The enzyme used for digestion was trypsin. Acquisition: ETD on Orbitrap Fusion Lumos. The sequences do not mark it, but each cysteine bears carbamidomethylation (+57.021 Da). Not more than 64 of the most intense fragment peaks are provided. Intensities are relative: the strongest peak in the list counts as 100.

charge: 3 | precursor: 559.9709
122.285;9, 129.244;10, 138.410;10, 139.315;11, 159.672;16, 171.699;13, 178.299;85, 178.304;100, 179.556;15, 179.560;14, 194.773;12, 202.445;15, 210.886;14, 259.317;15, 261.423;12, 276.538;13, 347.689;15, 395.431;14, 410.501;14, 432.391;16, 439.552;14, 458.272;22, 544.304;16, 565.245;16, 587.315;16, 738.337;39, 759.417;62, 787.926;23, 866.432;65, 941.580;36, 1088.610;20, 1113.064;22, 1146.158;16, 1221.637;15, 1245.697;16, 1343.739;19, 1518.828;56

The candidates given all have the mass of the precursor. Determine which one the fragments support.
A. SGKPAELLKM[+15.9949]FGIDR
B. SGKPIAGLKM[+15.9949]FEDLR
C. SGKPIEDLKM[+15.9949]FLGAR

Candidate A, SGKPAELLKM[+15.9949]FGIDR. Counting the matched c and z ions gives 9 for A, 2 for B and 2 for C.

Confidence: high
Peak annotations: 738.337 [z6], 866.432 [z7], 1221.637 [z10], 759.417 [z13^2+], 787.926 [z14^2+], 458.272 [c5], 587.315 [c6], 941.580 [c9], 1088.610 [c10], 1518.828 [z13+H]